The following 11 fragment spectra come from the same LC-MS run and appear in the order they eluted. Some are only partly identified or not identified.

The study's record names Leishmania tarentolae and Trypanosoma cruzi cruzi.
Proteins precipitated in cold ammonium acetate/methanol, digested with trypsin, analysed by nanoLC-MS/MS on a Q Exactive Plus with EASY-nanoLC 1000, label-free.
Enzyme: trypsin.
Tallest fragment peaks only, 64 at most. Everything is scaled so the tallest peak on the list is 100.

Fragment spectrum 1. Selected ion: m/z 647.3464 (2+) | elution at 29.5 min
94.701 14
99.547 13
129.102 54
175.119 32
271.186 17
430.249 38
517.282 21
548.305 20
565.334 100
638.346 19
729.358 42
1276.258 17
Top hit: GMKLSPDPHRR 0.90
Explained intensity: 70%; Order not fixed by the main ion series: G1-L4, P6-D7, P8-R10
Peak identities: 175.119 (y1); 565.334 (y4); 430.249 (b4); 517.282 (b5); 729.358 (b7); 548.305 (y4-NH3); 638.346 (prec-H2O 2+)

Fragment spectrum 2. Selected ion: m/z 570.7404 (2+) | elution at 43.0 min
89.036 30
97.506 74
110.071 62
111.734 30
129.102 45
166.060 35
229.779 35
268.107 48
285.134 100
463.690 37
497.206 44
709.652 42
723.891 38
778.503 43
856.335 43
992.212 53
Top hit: FHAGC(cam)NFC(cam)K 0.90
Explained intensity: 39%; Order not fixed by the main ion series: A3-K9
Peak identities: 856.335 (y7); 497.206 (y8 2+); 285.134 (b2); 129.102 (y1-H2O); 110.071 (immonium H)

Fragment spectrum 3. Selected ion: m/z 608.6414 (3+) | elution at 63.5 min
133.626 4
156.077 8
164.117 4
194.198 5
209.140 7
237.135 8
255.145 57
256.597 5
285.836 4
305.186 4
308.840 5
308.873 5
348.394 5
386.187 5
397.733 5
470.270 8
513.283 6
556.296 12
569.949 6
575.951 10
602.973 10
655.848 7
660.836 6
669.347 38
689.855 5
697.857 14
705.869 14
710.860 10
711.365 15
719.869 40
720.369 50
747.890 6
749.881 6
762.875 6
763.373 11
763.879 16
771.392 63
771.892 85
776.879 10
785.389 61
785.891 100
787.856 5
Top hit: RIAEAPRTESPETMHV 0.90
Explained intensity: 58%; Source protein: Uncharacterized protein (ECC02_008699, A0A7J6XVR2); Order not fixed by the main ion series: R1-E4, A5-R7, T8-S10, P11-E12, H15-V16
Peak identities: 255.145 (y2); 386.187 (y3); 470.270 (b4); 397.733 (b7 2+); 556.296 (b10 2+); 669.347 (b12 2+); 719.869 (b13 2+); 785.389 (b14 2+); 237.135 (y2-H2O); 660.836 (b12-NH3 2+); 710.860 (b13-H2O 2+); 776.879 (b14-NH3 2+); 602.973 (prec-NH3 3+); 711.365 (b13-H2O 2+ isotope); 720.369 (b13 2+ isotope); 785.891 (b14 2+ isotope)

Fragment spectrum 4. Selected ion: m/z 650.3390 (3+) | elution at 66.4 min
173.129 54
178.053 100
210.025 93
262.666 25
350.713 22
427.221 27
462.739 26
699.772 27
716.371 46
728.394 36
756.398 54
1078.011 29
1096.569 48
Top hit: LNRDGTVPTAAHEAPLMR 0.60
Peak identities: 716.371 (y6); 427.221 (y7 2+); 462.739 (y8 2+); 756.398 (b7); 1096.569 (b11)

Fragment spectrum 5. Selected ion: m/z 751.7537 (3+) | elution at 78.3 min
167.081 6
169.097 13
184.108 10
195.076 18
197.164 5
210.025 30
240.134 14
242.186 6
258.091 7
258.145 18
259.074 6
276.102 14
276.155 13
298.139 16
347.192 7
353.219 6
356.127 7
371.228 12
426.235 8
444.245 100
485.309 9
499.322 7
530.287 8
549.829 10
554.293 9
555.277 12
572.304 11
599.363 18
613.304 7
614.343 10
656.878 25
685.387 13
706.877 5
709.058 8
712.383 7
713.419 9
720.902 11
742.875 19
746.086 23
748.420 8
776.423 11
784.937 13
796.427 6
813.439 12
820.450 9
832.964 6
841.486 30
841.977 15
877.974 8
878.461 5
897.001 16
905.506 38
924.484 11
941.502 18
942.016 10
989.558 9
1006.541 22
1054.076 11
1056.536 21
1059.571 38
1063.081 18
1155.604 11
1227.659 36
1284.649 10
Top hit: QITTLRVTRDDLQVLEAGPK 0.85
Explained intensity: 36%; Order not fixed by the main ion series: L5-R6, V7-L12, Q13-V14, L15-E16, A17-P19
Peak identities: 614.343 (y6); 841.486 (y8); 905.506 (y16 2+); 1006.541 (y18 2+); 1063.081 (y19 2+); 709.058 (y19 3+); 444.245 (b4); 713.419 (b6); 706.877 (b12 2+); 820.450 (b14 2+); 941.502 (b16 2+); 1054.076 (b19 2+); 712.383 (y13-H2O 2+); 897.001 (y16-NH3 2+); 426.235 (b4-H2O); 746.086 (prec-NH3 3+)

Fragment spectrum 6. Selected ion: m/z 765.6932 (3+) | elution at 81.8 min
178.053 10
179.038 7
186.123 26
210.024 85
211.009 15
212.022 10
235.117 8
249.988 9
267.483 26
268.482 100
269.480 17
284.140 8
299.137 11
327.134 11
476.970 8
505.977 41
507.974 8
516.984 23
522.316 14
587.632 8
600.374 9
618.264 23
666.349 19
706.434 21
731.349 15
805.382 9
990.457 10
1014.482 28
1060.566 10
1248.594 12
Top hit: GKMTGQEDVTPHPWIGPEC(cam)R 0.90
Explained intensity: 17%; Order not fixed by the main ion series: G1-K2, M3-T10, P11-H12, P13-W14, G16-R20
Peak identities: 618.264 (y5); 731.349 (y6); 1014.482 (y8); 1248.594 (y10); 186.123 (b2)

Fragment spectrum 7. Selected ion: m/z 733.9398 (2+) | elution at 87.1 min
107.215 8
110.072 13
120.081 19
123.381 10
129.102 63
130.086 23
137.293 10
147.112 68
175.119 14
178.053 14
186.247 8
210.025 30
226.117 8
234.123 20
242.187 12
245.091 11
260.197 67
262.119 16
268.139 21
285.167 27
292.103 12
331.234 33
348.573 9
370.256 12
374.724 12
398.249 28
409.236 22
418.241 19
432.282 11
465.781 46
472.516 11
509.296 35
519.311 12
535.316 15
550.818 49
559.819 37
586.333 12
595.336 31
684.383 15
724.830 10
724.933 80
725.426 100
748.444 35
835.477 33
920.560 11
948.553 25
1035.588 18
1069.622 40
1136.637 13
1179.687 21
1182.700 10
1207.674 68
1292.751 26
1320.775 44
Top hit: QRLPPGVSLSTALK 0.98
Explained intensity: 77%; Order not fixed by the main ion series: Q1-R2, P4-V7
Peak identities: 147.112 (y1); 260.197 (y2); 331.234 (y3); 432.282 (y4); 519.311 (y5); 1069.622 (y11); 535.316 (y11 2+); 1182.700 (y12); 285.167 (b2); 398.249 (b3); 748.444 (b7); 374.724 (b7 2+); 835.477 (b8); 418.241 (b8 2+); 948.553 (b9); 1035.588 (b10); 1136.637 (b11); 1207.674 (b12); 1320.775 (b13); 129.102 (y1-H2O); 130.086 (y1-NH3); 242.187 (y2-H2O); 268.139 (b2-NH3); 409.236 (b8-H2O 2+); 465.781 (b9-H2O 2+); 509.296 (b10-H2O 2+); 559.819 (b11-H2O 2+); 595.336 (b12-H2O 2+); 370.256 (a3); 920.560 (a9); 1179.687 (a12); 724.933 (prec-H2O 2+); 725.426 (prec-NH3 2+)

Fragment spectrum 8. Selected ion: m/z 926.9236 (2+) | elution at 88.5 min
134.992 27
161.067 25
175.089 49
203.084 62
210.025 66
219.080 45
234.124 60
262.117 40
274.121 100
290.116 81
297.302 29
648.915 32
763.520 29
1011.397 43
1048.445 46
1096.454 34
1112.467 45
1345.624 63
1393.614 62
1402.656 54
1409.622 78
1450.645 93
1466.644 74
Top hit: AMALGPSLTTEDEM(ox)QSR 0.85
Explained intensity: 45%; Order not fixed by the main ion series: A1-M2, P6-L8, T10-R17
Peak identities: 1011.397 (y8); 1112.467 (y9); 1409.622 (y12); 1466.644 (y13); 203.084 (b2); 274.121 (b3); 1048.445 (y9-CH4SO); 1345.624 (y12-CH4SO); 175.089 (a2)

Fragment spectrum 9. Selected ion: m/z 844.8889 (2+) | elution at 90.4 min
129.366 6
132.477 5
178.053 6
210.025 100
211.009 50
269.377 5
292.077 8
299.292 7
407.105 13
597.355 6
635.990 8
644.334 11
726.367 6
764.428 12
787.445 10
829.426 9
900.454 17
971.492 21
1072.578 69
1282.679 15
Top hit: C(cam)MDPLTAANAPVSEGR 0.90
Explained intensity: 25%; Order not fixed by the main ion series: C1-M2, P4-T6, N9-A10, P11-R16
Peak identities: 644.334 (y6); 829.426 (y8); 900.454 (y9); 971.492 (y10); 1282.679 (y13); 292.077 (b2); 407.105 (b3)

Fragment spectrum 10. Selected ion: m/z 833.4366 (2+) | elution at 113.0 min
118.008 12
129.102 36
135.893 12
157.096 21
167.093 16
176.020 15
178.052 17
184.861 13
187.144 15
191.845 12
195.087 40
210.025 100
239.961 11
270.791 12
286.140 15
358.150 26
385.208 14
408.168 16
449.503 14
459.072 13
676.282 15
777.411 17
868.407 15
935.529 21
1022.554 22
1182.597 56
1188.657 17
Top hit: GVEVVC(cam)SGYGTVLAVR 0.90
Explained intensity: 31%; Order not fixed by the main ion series: G1-V2, G8-R16
Peak identities: 935.529 (y9); 1022.554 (y10); 1182.597 (y11); 157.096 (b2); 286.140 (b3); 385.208 (b4); 129.102 (a2)

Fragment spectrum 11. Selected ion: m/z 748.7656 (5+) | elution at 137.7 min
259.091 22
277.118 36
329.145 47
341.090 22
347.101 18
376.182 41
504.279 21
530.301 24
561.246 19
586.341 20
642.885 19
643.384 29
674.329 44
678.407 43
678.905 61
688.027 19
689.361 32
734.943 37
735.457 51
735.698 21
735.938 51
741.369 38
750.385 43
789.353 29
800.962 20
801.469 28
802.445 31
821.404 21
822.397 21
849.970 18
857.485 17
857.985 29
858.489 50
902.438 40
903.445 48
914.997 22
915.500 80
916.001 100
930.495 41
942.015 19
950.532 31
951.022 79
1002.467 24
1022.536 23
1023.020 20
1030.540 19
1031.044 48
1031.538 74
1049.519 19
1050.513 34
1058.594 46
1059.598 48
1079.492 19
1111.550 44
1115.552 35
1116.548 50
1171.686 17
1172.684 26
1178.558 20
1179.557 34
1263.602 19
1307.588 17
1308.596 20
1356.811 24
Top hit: NVDIPHYYLFEEC(cam)C(cam)ADNMLALIKQLNAKGDGK 0.99
Explained intensity: 42%; Order not fixed by the main ion series: N1-D3, I4-Y8, F10-C13, N17-M18, N26-A27, G29-D30, G31-K32
Peak identities: 376.182 (y4); 504.279 (y5); 689.361 (y7); 802.445 (y8); 930.495 (y9); 1058.594 (y10); 1171.686 (y11); 586.341 (y11 2+); 642.885 (y12 2+); 678.407 (y13 2+); 734.943 (y14 2+); 857.485 (y16 2+); 914.997 (y17 2+); 950.532 (y18 2+); 1030.540 (y19 2+); 329.145 (b3); 1002.467 (b8); 1115.552 (b9); 1079.492 (b27 3+); 1179.557 (b30 3+); 942.015 (y18-NH3 2+); 821.404 (b7-H2O); 347.101 (int. C(cam)AD); 561.246 (int. PHYY); 674.329 (int. PHYYL); 678.905 (y13 2+ isotope); 857.985 (y16 2+ isotope); 858.489 (y16 2+ 2nd isotope); 1059.598 (y10 isotope)